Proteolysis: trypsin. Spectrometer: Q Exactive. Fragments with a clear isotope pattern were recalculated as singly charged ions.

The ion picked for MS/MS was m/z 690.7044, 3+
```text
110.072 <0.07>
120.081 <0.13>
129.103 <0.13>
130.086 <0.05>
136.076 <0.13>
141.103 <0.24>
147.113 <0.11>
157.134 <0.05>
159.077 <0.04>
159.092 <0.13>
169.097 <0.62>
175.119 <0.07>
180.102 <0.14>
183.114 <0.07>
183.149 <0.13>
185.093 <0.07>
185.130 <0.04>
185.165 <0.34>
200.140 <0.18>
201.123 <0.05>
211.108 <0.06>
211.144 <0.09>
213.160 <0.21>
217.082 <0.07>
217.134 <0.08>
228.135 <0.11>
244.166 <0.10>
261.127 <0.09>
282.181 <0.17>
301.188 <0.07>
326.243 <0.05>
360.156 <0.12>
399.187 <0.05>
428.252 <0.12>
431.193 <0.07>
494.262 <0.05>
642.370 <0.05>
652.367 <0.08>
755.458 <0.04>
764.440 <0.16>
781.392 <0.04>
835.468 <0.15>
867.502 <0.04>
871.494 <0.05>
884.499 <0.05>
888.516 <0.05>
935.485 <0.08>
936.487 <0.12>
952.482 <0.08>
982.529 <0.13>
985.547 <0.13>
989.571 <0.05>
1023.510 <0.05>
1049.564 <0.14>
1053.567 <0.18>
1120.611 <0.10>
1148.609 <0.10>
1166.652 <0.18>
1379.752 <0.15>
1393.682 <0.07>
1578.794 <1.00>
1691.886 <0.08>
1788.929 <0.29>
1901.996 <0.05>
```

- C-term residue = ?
  K, lysine.

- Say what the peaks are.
  147.113 = y1 +K, 244.166 = y2 +P, 642.370 = y5 +QNR, 755.458 = y6 +L, 884.499 = y7 +E, 985.547 = y8 +T, 1148.609 = y9 +Y, 1578.794 = y13, 1691.886 = y14 +L, 1788.929 = y15 +P, 169.097 = b2 +PA, 282.181 = b3 +L, 129.103 = y1-H2O, 130.086 = y1-NH3, 781.392 = y13-NH3++, 141.103 = a2, 157.134 = internal AL-CO, 183.149 = internal LP-CO, 185.130 = internal AL, 211.144 = internal LP, 360.156 = internal PFD, 431.193 = internal PFDA, 120.081 = immonium F, 136.076 = immonium Y

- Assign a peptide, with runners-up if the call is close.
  {"PALPLPFDAYTELQNRPK": "high"}

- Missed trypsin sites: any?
  Missed sites: 0.